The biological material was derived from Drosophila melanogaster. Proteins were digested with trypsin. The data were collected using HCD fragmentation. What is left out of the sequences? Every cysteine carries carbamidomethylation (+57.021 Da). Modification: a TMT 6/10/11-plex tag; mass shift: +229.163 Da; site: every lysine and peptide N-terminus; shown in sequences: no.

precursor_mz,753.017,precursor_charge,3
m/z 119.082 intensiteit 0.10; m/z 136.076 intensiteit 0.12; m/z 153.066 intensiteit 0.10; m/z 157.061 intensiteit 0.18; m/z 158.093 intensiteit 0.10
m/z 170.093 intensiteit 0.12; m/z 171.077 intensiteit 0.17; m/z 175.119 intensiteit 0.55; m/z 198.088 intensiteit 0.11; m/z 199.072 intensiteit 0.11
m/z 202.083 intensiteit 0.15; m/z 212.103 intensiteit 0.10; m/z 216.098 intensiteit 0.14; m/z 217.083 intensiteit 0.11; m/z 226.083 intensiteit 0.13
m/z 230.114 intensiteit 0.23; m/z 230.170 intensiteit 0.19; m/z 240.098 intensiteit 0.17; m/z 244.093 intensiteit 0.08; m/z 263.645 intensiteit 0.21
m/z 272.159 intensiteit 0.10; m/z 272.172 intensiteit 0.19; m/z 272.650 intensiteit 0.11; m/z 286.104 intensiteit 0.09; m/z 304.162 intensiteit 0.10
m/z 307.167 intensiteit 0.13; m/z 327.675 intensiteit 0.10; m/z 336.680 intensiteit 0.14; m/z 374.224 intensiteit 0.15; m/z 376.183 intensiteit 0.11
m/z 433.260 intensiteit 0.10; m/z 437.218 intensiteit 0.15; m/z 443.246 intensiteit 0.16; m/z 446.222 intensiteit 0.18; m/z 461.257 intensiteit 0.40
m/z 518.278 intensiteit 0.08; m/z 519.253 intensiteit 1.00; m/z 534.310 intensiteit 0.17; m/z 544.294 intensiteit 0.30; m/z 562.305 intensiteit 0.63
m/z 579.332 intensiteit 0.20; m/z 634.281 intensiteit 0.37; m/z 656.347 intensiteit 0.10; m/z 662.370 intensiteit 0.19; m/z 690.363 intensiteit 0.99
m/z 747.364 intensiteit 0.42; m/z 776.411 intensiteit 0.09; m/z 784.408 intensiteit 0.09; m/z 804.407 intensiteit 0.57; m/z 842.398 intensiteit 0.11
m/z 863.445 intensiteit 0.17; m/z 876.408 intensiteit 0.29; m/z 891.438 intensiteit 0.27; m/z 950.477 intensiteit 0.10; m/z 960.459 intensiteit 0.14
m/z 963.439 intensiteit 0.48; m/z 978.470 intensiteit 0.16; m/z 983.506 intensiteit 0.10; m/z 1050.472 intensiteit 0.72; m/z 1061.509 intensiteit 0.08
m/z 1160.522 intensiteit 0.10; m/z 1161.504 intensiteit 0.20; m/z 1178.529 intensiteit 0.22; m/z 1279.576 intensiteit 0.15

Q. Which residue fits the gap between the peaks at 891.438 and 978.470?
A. The separation is 87.032, consistent with serine (S) at residue mass 87.032.

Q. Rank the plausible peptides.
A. SGSTQNSSTQSSELDSQER (almost certain)

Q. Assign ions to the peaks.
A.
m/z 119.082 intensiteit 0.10 none; m/z 136.076 intensiteit 0.12 none; m/z 153.066 intensiteit 0.10 none; m/z 157.061 intensiteit 0.18 none; m/z 158.093 intensiteit 0.10 y1-NH3
m/z 170.093 intensiteit 0.12 none; m/z 171.077 intensiteit 0.17 none; m/z 175.119 intensiteit 0.55 y1; m/z 198.088 intensiteit 0.11 internal QS-H2O; m/z 199.072 intensiteit 0.11 internal SE-H2O
m/z 202.083 intensiteit 0.15 internal NS; m/z 212.103 intensiteit 0.10 internal TQ-H2O; m/z 216.098 intensiteit 0.14 internal QS; m/z 217.083 intensiteit 0.11 internal SE; m/z 226.083 intensiteit 0.13 none
m/z 230.114 intensiteit 0.23 internal TQ; m/z 230.170 intensiteit 0.19 cleaved tag; m/z 240.098 intensiteit 0.17 none; m/z 244.093 intensiteit 0.08 none; m/z 263.645 intensiteit 0.21 none
m/z 272.159 intensiteit 0.10 none; m/z 272.172 intensiteit 0.19 none; m/z 272.650 intensiteit 0.11 none; m/z 286.104 intensiteit 0.09 none; m/z 304.162 intensiteit 0.10 y2
m/z 307.167 intensiteit 0.13 none; m/z 327.675 intensiteit 0.10 none; m/z 336.680 intensiteit 0.14 none; m/z 374.224 intensiteit 0.15 b2; m/z 376.183 intensiteit 0.11 none
m/z 433.260 intensiteit 0.10 a3; m/z 437.218 intensiteit 0.15 none; m/z 443.246 intensiteit 0.16 b3-H2O; m/z 446.222 intensiteit 0.18 none; m/z 461.257 intensiteit 0.40 b3
m/z 518.278 intensiteit 0.08 none; m/z 519.253 intensiteit 1.00 y4; m/z 534.310 intensiteit 0.17 a4; m/z 544.294 intensiteit 0.30 b4-H2O; m/z 562.305 intensiteit 0.63 b4
m/z 579.332 intensiteit 0.20 none; m/z 634.281 intensiteit 0.37 y5; m/z 656.347 intensiteit 0.10 none; m/z 662.370 intensiteit 0.19 a5; m/z 690.363 intensiteit 0.99 b5
m/z 747.364 intensiteit 0.42 y6; m/z 776.411 intensiteit 0.09 a6; m/z 784.408 intensiteit 0.09 none; m/z 804.407 intensiteit 0.57 b6; m/z 842.398 intensiteit 0.11 none
m/z 863.445 intensiteit 0.17 a7; m/z 876.408 intensiteit 0.29 y7; m/z 891.438 intensiteit 0.27 b7; m/z 950.477 intensiteit 0.10 a8; m/z 960.459 intensiteit 0.14 b8-H2O
m/z 963.439 intensiteit 0.48 y8; m/z 978.470 intensiteit 0.16 b8; m/z 983.506 intensiteit 0.10 none; m/z 1050.472 intensiteit 0.72 y9; m/z 1061.509 intensiteit 0.08 b9-H2O
m/z 1160.522 intensiteit 0.10 y10-H2O; m/z 1161.504 intensiteit 0.20 y10-NH3; m/z 1178.529 intensiteit 0.22 y10; m/z 1279.576 intensiteit 0.15 y11